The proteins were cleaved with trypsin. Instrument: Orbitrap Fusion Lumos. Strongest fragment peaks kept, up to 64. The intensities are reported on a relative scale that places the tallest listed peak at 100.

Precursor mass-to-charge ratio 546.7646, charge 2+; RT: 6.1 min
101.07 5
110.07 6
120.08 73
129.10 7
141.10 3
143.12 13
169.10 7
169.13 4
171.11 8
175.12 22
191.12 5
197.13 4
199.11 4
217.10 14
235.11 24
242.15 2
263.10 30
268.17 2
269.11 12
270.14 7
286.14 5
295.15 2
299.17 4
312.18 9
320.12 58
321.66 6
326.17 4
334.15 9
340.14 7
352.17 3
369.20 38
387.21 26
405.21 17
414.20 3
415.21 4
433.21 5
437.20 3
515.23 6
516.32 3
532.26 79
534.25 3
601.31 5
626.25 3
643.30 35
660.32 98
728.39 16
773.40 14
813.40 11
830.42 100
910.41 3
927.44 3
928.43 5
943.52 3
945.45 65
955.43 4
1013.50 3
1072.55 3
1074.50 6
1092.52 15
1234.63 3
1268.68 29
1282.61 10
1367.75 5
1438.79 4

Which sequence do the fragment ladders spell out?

Precursor neutral mass is 1091.515 Da (m/z 546.7646, charge state 2+).

From the C-terminus, the y series, with water plus one proton (19.018) as its origin:
y1 175.12: +156.10 = R
y2 312.18: +137.06 = H
y3 369.20: +57.02 = G
y4 532.26: +163.06 = Y
y5 660.32: +128.06 = Q
y6 773.40: +113.08 = L/I
y7 830.42: +57.02 = G
y8 945.45: +115.03 = D
Last y ion to whole peptide (MH+): 147.07 = F

b ladder from the N-terminus, baseline proton = 1.007:
b2 263.10: +262.09 = maybe D + F, or M + M; order not shown
b3 320.12: +57.02 = G
b4 433.21: +113.09 = L/I

The peptide in the match is FDGLQYGHR, at 1091.515 Da by calculation. The ladders do not distinguish L from I.

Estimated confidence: very high
Matched peaks:
- y(1), 175.12
- y(2), 312.18
- y(3), 369.20
- y(4), 532.26
- y(5), 660.32
- y(6), 773.40
- y(6)(2+), 387.21
- y(7), 830.42
- y(8), 945.45
- b(2), 263.10
- b(3), 320.12
- b(4), 433.21
- y(2)-17, 295.15
- y(3)-17, 352.17
- y(4)-17, 515.23
- y(5)-17, 643.30
- y(7)-17, 813.40
- y(8)-18, 927.44
- a(2), 235.11
- a(4), 405.21
- precursor, 1092.52
- int. GL-28, 143.12
- int. GL, 171.11
- int. LQ, 242.15
- int. DGL, 286.14
- int. GLQ, 299.17
- int. DGLQ, 414.20
- immonium Q, 101.07
- immonium H, 110.07
- immonium F, 120.08
Another precursor seems to contribute: MHAPPINM(ox)ESVHMK [z=3] - b(2) 269.11, b(3) 340.14, y(3) 415.21, b(4) 437.20, b(5) 534.25, y(5) 601.31